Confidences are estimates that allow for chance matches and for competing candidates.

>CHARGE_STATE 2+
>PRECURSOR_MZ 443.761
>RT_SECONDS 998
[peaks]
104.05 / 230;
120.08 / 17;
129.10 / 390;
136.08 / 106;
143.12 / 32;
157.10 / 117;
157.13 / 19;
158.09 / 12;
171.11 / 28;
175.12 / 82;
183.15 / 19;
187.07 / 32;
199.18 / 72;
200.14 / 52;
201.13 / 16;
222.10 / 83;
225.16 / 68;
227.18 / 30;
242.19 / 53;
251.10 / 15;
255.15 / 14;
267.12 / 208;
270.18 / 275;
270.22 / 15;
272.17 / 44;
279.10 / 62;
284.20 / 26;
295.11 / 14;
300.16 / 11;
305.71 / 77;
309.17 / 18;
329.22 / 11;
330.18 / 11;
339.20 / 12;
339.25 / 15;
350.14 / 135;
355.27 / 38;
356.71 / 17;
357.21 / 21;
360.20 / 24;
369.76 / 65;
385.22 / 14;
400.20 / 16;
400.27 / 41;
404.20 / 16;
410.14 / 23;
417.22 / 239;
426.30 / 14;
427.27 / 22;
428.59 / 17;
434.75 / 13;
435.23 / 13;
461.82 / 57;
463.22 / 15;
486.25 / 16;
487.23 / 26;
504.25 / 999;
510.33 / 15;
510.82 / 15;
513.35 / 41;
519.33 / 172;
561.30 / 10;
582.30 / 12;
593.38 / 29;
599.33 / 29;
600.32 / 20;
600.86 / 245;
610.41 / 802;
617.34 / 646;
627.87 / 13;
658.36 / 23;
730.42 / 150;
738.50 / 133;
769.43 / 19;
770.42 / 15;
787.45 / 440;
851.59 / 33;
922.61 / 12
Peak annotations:
  504.25 y5
  617.34 y6
  787.45 y8
  129.10 a2
  270.18 b3
  417.22 y4
  730.42 y7
  157.10 b2
  175.12 y1
  199.18 internal LL-CO
  242.19 a3
  143.12 internal GL-CO
  227.18 internal LL
  599.33 y6-H2O
  171.11 internal GL
  284.20 internal GLL
  487.23 y5-NH3
  360.20 y3
  600.32 y6-NH3
  769.43 y8-H2O
  309.17 y6++
  356.71 y7-H2O++
  486.25 y5-H2O
  201.13 internal LS
  770.42 y8-NH3
  385.22 y8-H2O++
  434.75 p-H2O++
  158.09 y1-NH3
Matches:
- VGLLSGGQR [near certain]
Modified residues: none
Explained intensity: 55%
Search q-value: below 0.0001
Measured neutral mass: 885.507 Da
Order not fixed by the main ion series: G7-Q8
Probable co-eluting peptide: MYDALKPIKPR [z=3] - y2 272.17, b2 295.11, y3 400.27, b3 410.14, y4 513.35, y5 610.41, y6 738.50, y7 851.59

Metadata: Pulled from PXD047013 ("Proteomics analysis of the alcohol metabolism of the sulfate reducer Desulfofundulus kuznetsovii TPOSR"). This one is from Desulfofundulus sp. TPOSR. Digestion enzyme: trypsin. Instrument = Orbitrap Exploris 480; fragmentation = HCD.